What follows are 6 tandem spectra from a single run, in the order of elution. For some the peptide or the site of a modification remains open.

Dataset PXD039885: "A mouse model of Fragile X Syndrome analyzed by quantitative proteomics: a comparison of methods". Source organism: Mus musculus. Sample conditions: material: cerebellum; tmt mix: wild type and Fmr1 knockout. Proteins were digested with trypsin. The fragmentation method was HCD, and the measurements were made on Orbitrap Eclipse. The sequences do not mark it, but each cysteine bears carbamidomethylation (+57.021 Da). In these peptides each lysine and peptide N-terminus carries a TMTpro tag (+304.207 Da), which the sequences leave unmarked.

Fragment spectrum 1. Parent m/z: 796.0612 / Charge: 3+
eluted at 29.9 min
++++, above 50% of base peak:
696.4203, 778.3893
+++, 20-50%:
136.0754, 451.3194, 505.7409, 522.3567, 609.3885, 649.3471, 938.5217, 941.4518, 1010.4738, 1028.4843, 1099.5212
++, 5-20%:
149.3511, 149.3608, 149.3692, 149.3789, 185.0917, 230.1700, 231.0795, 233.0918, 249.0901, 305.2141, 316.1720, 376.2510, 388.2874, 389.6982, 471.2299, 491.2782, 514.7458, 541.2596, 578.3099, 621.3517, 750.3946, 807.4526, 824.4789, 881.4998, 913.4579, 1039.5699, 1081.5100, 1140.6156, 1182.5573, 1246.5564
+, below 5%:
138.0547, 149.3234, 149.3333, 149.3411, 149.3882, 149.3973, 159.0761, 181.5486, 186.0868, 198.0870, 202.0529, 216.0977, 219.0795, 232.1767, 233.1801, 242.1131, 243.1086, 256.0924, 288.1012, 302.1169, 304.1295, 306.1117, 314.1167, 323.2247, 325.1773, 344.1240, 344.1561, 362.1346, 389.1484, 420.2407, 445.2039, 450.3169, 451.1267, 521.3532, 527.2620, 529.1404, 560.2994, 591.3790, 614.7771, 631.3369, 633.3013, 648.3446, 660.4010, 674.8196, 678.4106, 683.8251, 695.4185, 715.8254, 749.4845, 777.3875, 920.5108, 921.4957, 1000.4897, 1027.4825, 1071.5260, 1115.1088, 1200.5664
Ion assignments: 778.3893 b5, 696.4203 y4, 451.3194 y1, 609.3885 y3, 941.4518 b6, 649.3471 b4, 522.3567 y2, 1028.4843 b7, 136.0754 imm Y, 938.5217 y7, 1099.5212 b8, 1010.4738 b7-H2O, 1081.5100 b8-H2O, 881.4998 y6, 491.2782 b2, 578.3099 b3, 1039.5699 y8, 231.0795 int. M[+15.9949]T-H2O, 1246.5564 b9, 913.4579 a6, 305.2141 intact tag, 750.3946 a5, 1140.6156 y9, 1182.5573 b9-CH4SO, 824.4789 y5, 376.2510 b1, 621.3517 a4, 807.4526 y5-NH3, 249.0901 int. M[+15.9949]T, 1071.5260 a8, 159.0761 int. SA, 219.0795 int. AM[+15.9949], 216.0977 int. QS, 1000.4897 a7, 186.0868 int. GQ, 344.1561 int. TGGQ, 198.0870 int. QS-H2O, 243.1086 int. GGQ, 560.2994 b3-H2O, 631.3369 b4-H2O, 921.4957 y7-NH3, 678.4106 y4-H2O, 306.1117 int. SAM[+15.9949], 288.1012 int. SAM[+15.9949]-H2O, 591.3790 y3-H2O, 920.5108 y7-H2O
Candidate sequences: {"ADSAEYSAM[+15.9949]TTGGQSSAK": 0.99}

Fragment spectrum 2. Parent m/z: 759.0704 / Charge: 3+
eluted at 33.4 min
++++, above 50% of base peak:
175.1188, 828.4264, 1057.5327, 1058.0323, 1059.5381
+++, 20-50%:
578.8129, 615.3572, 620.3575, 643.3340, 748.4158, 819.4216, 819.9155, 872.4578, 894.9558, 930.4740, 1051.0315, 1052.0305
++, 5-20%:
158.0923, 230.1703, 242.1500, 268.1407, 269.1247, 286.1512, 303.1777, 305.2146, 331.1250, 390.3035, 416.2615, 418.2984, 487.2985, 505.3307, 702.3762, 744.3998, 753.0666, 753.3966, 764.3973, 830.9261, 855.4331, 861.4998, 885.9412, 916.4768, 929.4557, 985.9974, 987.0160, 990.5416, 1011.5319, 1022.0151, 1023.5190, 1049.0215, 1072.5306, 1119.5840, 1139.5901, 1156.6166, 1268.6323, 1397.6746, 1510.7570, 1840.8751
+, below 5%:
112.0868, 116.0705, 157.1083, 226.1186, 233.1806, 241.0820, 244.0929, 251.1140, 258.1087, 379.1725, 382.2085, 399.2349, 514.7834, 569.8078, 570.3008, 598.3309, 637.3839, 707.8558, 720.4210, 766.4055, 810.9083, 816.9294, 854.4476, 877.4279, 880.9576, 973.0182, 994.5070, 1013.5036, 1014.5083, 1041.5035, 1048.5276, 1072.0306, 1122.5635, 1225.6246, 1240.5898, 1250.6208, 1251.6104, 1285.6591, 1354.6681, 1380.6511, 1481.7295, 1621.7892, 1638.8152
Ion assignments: 828.4264 y13(2+), 175.1188 y1, 578.8129 y9(2+), 620.3575 b3, 748.4158 b4, 615.3572 y5, 872.4578 y7, 819.9155 y13-NH3(2+), 930.4740 b13(2+), 643.3340 y10(2+), 894.9558 b12(2+), 819.4216 y13-H2O(2+), 929.4557 y15(2+), 418.2984 b1, 830.9261 b11(2+), 1268.6323 y10-NH3, 1397.6746 y11-NH3, 744.3998 y6, 990.5416 b6, 1011.5319 y8-NH3, 286.1512 y2-NH3, 861.4998 b5, 303.1777 y2, 487.2985 y4, 1139.5901 y9-NH3, 987.0160 b14(2+), 753.3966 prec-NH3(3+), 1119.5840 b7, 416.2615 y3, 885.9412 y14(2+), 505.3307 b2, 764.3973 y12(2+), 702.3762 b9(2+), 305.2146 intact tag, 390.3035 a1, 855.4331 y7-NH3, 1156.6166 y9, 1510.7570 y12-NH3, 331.1250 int. SDQ, 1840.8751 y15-NH3, 242.1500 int. QL, 753.0666 prec-H2O(3+), 158.0923 y1-NH3, 570.3008 y9-NH3(2+), 569.8078 y9-H2O(2+), 112.0868 imm R-NH3, 399.2349 y3-NH3, 598.3309 y5-NH3, 854.4476 y7-H2O, 707.8558 y11(2+), 720.4210 a4, 877.4279 y14-NH3(2+), 1638.8152 y13-NH3, 258.1087 int. EQ, 766.4055 b10(2+), 244.0929 int. DQ, 514.7834 y8(2+), 157.1083 y1-H2O, 1285.6591 y10
Candidate sequences: {"LSDQLEEQRQEQALQR": 0.99}

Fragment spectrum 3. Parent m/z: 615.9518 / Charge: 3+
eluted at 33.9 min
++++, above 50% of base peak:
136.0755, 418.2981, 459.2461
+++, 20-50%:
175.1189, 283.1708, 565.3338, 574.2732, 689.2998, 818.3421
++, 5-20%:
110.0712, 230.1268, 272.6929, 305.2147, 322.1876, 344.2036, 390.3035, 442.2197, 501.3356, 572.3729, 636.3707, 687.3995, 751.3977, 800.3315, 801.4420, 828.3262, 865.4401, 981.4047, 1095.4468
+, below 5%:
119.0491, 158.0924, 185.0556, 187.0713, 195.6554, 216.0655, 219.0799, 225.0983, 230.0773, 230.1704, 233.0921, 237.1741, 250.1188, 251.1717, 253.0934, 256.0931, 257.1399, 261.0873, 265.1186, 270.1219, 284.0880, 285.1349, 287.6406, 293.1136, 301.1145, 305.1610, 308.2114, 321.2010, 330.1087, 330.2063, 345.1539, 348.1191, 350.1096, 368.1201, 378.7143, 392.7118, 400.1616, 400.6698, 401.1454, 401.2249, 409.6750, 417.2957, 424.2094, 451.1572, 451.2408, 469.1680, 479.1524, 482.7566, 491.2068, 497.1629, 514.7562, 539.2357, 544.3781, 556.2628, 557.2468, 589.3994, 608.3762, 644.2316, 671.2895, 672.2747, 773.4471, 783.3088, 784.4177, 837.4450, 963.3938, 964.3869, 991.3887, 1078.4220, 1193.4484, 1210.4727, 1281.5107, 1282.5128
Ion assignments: 418.2981 b1, 459.2461 y3, 136.0755 imm Y, 565.3338 b2, 818.3421 y6, 689.2998 y5, 574.2732 y4, 175.1189 y1, 501.3356 b2-CH4SO, 322.1876 y2, 687.3995 b4-CH4SO, 390.3035 a1, 981.4047 y7, 801.4420 b5-CH4SO, 865.4401 b5, 110.0712 imm H, 800.3315 y6-H2O, 305.2147 intact tag, 751.3977 b4, 636.3707 b3, 572.3729 b3-CH4SO, 1095.4468 y8, 442.2197 y3-NH3, 230.1268 y3(2+), 368.1201 int. DDH, 285.1349 int. HF, 400.6698 y6-H2O(2+), 1078.4220 y8-NH3, 230.0773 int. DN, 187.0713 int. AD, 253.0934 int. DH, 287.6406 y4(2+), 672.2747 y5-NH3, 345.1539 y5(2+), 557.2468 y4-NH3, 305.1610 y2-NH3, 1210.4727 y9, 265.1186 int. YE-CO, 671.2895 y5-H2O, 608.3762 a3, 497.1629 int. EDDH, 301.1145 int. ADN, 491.2068 y7(2+), 219.0799 int. M[+15.9949]A, 1193.4484 y9-NH3, 257.1399 int. HF-CO, 1282.5128 y10+i, 158.0924 y1-NH3, 837.4450 a5, 400.1616 int. DHF, 556.2628 y4-H2O, 225.0983 int. DH-CO, 964.3869 y7-NH3, 1281.5107 y10, 963.3938 y7-H2O, 409.6750 y6(2+), 293.1136 int. YE
Candidate sequences: {"LM[+15.9949]ADNYEDDHFR": 0.99}

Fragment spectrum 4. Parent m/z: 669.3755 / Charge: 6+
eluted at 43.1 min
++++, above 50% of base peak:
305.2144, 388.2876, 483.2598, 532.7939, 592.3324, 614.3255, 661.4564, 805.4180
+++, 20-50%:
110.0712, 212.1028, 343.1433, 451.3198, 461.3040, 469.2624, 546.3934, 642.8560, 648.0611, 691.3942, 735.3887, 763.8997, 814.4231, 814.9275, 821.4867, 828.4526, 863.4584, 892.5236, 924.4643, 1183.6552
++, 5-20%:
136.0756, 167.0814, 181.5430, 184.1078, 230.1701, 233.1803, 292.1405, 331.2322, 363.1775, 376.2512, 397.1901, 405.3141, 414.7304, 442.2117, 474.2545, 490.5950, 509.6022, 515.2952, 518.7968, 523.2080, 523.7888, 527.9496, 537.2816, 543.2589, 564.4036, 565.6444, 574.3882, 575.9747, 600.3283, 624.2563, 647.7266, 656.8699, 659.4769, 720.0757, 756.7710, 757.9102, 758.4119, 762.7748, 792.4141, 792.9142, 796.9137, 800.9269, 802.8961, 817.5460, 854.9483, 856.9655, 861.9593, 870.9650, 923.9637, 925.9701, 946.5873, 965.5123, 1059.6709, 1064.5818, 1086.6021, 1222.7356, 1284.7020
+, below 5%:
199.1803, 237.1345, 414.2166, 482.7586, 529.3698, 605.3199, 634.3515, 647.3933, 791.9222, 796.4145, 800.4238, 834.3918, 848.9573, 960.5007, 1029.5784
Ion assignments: 532.7939 b7(2+), 305.2144 intact tag, 805.4180 b12-H2O(2+), 661.4564 y3, 483.2598 b6(2+), 592.3324 y8(2+), 614.3255 b8(2+), 642.8560 y9(2+), 451.3198 y1, 212.1028 int. PN, 828.4526 b5, 691.3942 b4, 863.4584 y13(2+), 110.0712 imm H, 735.3887 b10(2+), 814.9275 y12(2+), 763.8997 b11(2+), 821.4867 y4, 343.1433 int. PNM, 1183.6552 y8, 814.4231 b12(2+), 892.5236 y5, 546.3934 y2-H2O, 861.9593 b13-H2O(2+), 762.7748 b15(3+), 523.2080 int. PGHAC, 758.4119 y11(2+)+i, 757.9102 y11(2+), 575.9747 y13(3+), 363.1775 int. PGHA, 442.2117 int. PNMV, 659.4769 int. LLK, 515.2952 y6(2+), 564.4036 y2, 870.9650 b13(2+), 490.5950 b10(3+), 292.1405 int. PGH, 720.0757 y14(3+), 1064.5818 b7, 474.2545 b6-H2O(2+), 523.7888 b7-H2O(2+), 414.7304 b5(2+), 331.2322 y3(2+), 965.5123 b6, 543.2589 int. PNMVT, 376.2512 b1, 854.9483 y13-NH3(2+), 184.1078 int. PN-CO, 1086.6021 y7, 136.0756 imm Y, 1284.7020 y9, 509.6022 b11(3+), 605.3199 b8-H2O(2+), 1029.5784 y6, 237.1345 int. HV
Candidate sequences: {"ALSDHHVYLEGTLLKPNMVTPGHACPIK": 0.99}

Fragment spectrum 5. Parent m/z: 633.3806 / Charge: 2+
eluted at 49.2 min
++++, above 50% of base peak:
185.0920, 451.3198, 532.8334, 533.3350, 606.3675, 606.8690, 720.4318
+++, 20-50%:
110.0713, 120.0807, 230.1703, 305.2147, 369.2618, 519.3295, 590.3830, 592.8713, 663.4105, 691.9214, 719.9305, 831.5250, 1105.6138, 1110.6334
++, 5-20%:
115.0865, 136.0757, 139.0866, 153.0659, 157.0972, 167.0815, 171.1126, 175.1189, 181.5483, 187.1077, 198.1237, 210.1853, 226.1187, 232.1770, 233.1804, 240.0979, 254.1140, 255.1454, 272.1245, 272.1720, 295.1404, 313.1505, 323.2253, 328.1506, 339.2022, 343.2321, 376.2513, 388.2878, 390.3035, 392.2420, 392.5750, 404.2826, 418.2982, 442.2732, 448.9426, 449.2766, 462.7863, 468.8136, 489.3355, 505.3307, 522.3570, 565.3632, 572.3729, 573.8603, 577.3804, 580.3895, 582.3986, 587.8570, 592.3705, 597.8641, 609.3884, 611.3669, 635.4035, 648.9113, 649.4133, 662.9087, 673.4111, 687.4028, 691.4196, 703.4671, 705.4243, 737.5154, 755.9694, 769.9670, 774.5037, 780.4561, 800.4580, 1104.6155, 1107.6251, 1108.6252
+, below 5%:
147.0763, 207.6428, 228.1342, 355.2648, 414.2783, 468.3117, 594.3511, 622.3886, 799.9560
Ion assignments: 305.2147 intact tag, 120.0807 imm F, 255.1454 y2-NH3, 175.1189 y1, 780.4561 b5, 272.1720 y2, 705.4243 b4-H2O, 622.3886 b3
Candidate sequences: {"GLFTGLTPR": 0.45, "another sequence or form": 0.55}

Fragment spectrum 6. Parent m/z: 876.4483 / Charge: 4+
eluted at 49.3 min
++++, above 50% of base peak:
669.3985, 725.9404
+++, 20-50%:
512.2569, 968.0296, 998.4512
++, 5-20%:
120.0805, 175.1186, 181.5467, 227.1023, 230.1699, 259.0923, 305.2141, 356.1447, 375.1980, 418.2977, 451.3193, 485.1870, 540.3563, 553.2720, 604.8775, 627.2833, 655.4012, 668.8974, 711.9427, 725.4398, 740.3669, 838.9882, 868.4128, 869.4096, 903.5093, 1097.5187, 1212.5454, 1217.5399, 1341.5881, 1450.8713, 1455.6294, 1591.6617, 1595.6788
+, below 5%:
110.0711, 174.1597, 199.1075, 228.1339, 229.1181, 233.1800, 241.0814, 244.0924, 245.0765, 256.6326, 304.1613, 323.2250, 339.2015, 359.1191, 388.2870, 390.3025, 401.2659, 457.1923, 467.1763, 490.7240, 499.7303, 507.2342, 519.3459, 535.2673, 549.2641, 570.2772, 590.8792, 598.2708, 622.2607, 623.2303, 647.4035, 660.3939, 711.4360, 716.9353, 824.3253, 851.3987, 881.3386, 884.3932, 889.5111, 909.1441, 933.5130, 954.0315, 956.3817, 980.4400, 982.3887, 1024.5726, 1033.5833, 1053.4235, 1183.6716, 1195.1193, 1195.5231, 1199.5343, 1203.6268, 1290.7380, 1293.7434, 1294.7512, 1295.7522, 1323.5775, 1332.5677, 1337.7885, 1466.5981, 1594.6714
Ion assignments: 725.9404 b7(2+), 669.3985 b6(2+), 512.2569 y4, 998.4512 y8, 968.0296 b11(2+), 869.4096 y7, 485.1870 int. PEEE, 1212.5454 y10, 1097.5187 y9, 356.1447 int. PEE, 604.8775 b5(2+), 627.2833 y5, 740.3669 y6, 540.3563 b4(2+), 227.1023 int. PE, 903.5093 b10(2+), 1455.6294 y12, 838.9882 b9(2+), 418.2977 b1, 175.1186 y1, 375.1980 y3, 1341.5881 y11, 305.2141 intact tag, 1450.8713 b7, 259.0923 int. EE, 110.0711 imm H, 199.1075 int. PE-CO, 980.4400 y8-H2O, 519.3459 b2, 1337.7885 b6, 359.1191 int. NED, 244.0924 int. NE, 1323.5775 y11-H2O, 1203.6268 b15(2+), 716.9353 b7-H2O(2+), 598.2708 int. PEEEL, 304.1613 y2, 256.6326 y4(2+), 1024.5726 b12(2+), 241.0814 int. EE-H2O, 549.2641 y9(2+), 499.7303 y8(2+), 228.1339 int. LN, 245.0765 int. ED, 490.7240 y8-H2O(2+), 1195.1193 b15-NH3(2+), 390.3025 a1, 647.4035 b3, 851.3987 y7-H2O, 229.1181 int. VE, 660.3939 b6-H2O(2+), 1195.5231 y10-NH3
Candidate sequences: {"LTQKEEIPEEELNEDVEEIDHAER": 0.99}